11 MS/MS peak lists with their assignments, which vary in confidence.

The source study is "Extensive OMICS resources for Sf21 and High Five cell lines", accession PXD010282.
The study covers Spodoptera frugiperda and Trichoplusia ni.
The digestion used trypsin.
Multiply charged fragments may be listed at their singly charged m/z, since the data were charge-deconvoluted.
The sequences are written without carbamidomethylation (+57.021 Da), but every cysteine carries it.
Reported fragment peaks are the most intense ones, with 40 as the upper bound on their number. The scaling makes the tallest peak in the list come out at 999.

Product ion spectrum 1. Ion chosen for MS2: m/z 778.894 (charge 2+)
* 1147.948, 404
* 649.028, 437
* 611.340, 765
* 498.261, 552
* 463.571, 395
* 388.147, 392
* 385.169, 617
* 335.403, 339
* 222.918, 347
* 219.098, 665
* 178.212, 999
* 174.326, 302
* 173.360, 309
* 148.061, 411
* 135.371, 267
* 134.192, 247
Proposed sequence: PSEALIQSEQIAAAE (0.90)
Mods: none | Share of listed intensity explained: 40% | Backbone bonds with an ion: 5 of 14 | Observed mass: 1555.773 Da | Peptide ends: one end was not made by the enzyme
Marked peaks: y1 148.06, y2 219.10, b4 385.17, b5 498.26, b6 611.34

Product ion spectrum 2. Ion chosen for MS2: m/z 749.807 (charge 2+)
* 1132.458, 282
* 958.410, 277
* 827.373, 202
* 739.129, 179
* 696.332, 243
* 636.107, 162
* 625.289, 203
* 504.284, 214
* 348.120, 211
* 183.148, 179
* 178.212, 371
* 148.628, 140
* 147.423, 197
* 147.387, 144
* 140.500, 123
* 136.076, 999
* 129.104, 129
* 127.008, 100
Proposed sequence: DSYSSMMAYNNSK isolated at M+1 (0.90)
Mods: none | Share of listed intensity explained: 58% | Backbone bonds with an ion: 5 of 12 | Protein's organism: Trichoplusia ni | Observed mass: 1497.599 Da (M+1 peak)
Marked peaks: y5 625.29, y6 696.33, y7 827.37, y8 958.41, y10 1132.46, y1-H2O 129.10, b3-H2O 348.12, Y immonium 136.08

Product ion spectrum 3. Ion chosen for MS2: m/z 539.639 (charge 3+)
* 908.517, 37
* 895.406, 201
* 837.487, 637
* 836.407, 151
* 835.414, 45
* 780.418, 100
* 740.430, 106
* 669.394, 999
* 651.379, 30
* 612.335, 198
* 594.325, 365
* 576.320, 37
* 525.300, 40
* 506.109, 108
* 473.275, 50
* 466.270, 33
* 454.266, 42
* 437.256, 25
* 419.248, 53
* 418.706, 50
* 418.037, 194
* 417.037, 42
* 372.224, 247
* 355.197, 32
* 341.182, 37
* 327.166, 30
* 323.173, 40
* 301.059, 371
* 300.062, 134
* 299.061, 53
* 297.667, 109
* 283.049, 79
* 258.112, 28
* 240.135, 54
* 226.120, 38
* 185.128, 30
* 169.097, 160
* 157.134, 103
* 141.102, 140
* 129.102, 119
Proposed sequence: PAATIASPAPAPVTPQK (0.99)
Mods: none | Share of listed intensity explained: 70% | Backbone bonds with an ion: 12 of 16 | Protein's organism: Trichoplusia ni | Observed mass: 1615.895 Da
Marked peaks: y3 372.22, y4 473.28, y6 669.39, y7 740.43, y8 837.49, y8²⁺ 419.25, y9 908.52, b2 169.10, b3 240.14, b4 341.18, b5 454.27, b6 525.30, b7 612.34, b9 780.42, y1-H2O 129.10, y3-NH3 355.20, y6-H2O 651.38, b4-H2O 323.17, b7-H2O 594.33, a2 141.10, int IA-CO 157.13, int IA 185.13, int PQ 226.12, int TPQ 327.17, int PAPVT 466.27

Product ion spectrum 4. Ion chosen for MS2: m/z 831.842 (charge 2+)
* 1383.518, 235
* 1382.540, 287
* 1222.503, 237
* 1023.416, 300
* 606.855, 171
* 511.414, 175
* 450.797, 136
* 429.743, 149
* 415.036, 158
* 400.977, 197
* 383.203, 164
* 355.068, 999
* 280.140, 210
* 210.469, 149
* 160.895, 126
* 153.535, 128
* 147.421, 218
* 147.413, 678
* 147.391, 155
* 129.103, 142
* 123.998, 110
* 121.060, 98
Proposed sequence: AAHCAQWCLDNCR isolated at M+1 (0.90)
Mods: only the fixed ones | Share of listed intensity explained: 20% | Backbone bonds with an ion: 3 of 12 | Protein's organism: Trichoplusia ni | Observed mass: 1661.669 Da (M+1 peak)
Marked peaks: y7 1023.42, y9 1222.50, y10 1382.54, b3 280.14

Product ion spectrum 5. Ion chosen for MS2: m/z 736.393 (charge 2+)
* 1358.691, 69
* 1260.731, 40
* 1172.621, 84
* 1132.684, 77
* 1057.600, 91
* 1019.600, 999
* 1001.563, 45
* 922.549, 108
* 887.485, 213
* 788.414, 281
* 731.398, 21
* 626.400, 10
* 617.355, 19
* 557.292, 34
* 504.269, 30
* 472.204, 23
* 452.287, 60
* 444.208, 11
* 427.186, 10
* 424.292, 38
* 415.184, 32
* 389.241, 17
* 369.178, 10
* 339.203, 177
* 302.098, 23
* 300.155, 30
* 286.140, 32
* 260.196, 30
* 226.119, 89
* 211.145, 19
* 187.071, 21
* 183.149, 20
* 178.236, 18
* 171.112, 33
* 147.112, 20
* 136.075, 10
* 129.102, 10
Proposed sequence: LGEDGLVGNLDELK (0.90)
Mods: none | Share of listed intensity explained: 37% | Backbone bonds with an ion: 13 of 13 | Protein's organism: Trichoplusia ni | Observed mass: 1470.771 Da
Marked peaks: y1 147.11, y2 260.20, y3 389.24, y4 504.27, y5 617.36, y6 731.40, y7 788.41, y8 887.49, y10 1057.60, y11 1172.62, y13 1358.69, b2 171.11, b3 300.16, b4 415.18, b5 472.20, y1-H2O 129.10, a5 444.21, int DGL 286.14, int GED 302.10

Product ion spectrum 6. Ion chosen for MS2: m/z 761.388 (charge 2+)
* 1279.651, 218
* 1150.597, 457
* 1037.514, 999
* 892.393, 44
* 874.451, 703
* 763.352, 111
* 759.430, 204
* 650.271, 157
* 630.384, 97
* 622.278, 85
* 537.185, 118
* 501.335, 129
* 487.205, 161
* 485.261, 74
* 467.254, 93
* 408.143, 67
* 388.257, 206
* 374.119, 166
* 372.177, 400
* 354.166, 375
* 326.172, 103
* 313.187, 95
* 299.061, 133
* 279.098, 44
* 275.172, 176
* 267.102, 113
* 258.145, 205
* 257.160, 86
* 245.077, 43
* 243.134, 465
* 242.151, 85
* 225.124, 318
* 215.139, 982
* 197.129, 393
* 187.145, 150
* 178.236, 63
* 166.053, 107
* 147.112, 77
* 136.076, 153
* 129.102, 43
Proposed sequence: ELELYDEELLQK (0.99)
Mods: none | Share of listed intensity explained: 84% | Backbone bonds with an ion: 10 of 11 | Protein's organism: Trichoplusia ni | Observed mass: 1520.761 Da
Marked peaks: y1 147.11, y2 275.17, y3 388.26, y4 501.34, y5 630.38, y6 759.43, y7 874.45, y8 1037.51, y9 1150.60, y10 1279.65, b2 243.13, b3 372.18, b4 485.26, b6 763.35, b7 892.39, y1-H2O 129.10, y2-H2O 257.16, y2-NH3 258.15, b2-H2O 225.12, b3-H2O 354.17, b4-H2O 467.25, a2 215.14, int LQ 242.15, int DE 245.08, int YD 279.10, int DEE 374.12, int YDE 408.14, int DEEL 487.21, int YDEE 537.19, Y immonium 136.08

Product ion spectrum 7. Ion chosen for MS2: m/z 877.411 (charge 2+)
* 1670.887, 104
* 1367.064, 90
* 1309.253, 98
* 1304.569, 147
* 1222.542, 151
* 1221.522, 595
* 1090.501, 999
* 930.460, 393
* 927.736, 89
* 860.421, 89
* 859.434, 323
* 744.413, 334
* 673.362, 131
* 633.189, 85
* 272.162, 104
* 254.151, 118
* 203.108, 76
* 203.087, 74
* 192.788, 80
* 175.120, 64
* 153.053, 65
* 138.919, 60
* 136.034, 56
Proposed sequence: LSALM[Oxidation]MCADAGELQAR isolated at M+1 (0.95)
Mods: oxidation on M5 | Share of listed intensity explained: 71% | Backbone bonds with an ion: 8 of 15 | Protein's organism: Trichoplusia ni | Observed mass: 1752.807 Da (M+1 peak)
Marked peaks: y1 175.12, y6 673.36, y7 744.41, y8 859.43, y9 930.46, y10 1090.50, y11 1221.52, b3 272.16, b3-H2O 254.15

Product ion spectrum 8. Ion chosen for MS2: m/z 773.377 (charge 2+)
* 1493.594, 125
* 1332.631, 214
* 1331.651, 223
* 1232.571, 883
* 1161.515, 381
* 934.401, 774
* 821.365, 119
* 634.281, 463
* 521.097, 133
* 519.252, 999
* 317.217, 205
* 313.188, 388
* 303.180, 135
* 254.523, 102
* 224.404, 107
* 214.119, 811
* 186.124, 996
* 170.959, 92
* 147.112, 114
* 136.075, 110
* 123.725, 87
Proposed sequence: NVVDCKTLM[Oxidation]AYSK isolated at M+1 (0.60); or another sequence or form (0.40)
Observed mass: 1544.739 Da (M+1 peak)
Marked peaks: y1 147.11, y10 1232.57, y11 1331.65, b2 214.12, b3 313.19, a2 186.12, Y immonium 136.08

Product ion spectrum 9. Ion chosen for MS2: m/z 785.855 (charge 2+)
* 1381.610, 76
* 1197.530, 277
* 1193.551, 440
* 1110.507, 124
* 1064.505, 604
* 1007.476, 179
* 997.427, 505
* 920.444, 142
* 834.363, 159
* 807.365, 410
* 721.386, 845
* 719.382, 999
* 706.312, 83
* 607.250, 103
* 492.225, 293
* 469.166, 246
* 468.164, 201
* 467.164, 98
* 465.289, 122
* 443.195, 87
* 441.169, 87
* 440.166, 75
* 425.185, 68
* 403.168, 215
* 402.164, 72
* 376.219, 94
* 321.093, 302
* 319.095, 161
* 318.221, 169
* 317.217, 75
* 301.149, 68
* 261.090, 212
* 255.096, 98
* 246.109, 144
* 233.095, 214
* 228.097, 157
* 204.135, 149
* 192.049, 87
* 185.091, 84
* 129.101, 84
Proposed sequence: EMLSIYNDNN[Deamidated]GTAK (0.65); or EMLSIYN[Deamidated]DNNGTAK (0.10); or EMLSIYNDN[Deamidated]NGTAK (0.10)
Localization is not certain.
Observed mass: 1569.695 Da
Marked peaks (top candidate): y4 376.22, y8 834.36, y9 997.43, y10 1110.51, y11 1197.53, b2 261.09, y1-H2O 129.10, b4-H2O 443.20, a2 233.10

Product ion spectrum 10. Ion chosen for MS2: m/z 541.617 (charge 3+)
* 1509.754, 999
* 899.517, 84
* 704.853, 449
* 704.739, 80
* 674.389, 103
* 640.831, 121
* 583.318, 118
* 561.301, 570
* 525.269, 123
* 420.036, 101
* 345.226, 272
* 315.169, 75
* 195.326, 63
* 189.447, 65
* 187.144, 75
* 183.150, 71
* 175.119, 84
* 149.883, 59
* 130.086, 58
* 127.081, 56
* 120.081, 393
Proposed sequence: ITQDLEQVITDGLR, carrying a sodium ion in place of a proton (+21.982 Da) at an undetermined site (0.90)
Observed mass: 1621.829 Da
Marked peaks: y1 175.12, y3 345.23, y5 561.30, y6 674.39, y10²⁺ 583.32, y11²⁺ 640.83, y12²⁺ 704.85, y13 1509.75, a2 187.14

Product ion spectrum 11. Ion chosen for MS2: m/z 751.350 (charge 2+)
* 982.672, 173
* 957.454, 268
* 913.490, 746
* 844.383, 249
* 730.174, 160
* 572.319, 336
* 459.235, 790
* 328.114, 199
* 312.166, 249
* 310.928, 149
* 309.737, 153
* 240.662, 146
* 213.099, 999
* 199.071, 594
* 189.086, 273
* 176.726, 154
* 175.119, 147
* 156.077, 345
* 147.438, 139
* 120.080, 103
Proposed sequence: DTENEGGNIIFVGH (0.90)
Mods: none | Share of listed intensity explained: 73% | Backbone bonds with an ion: 6 of 13 | Protein's organism: Trichoplusia ni | Observed mass: 1500.685 Da | Peptide ends: one end was not made by the enzyme
Marked peaks: y1 156.08, y2 213.10, y3 312.17, y4 459.24, y5 572.32, y9 913.49, b2-H2O 199.07, b3-H2O 328.11, a2 189.09, F immonium 120.08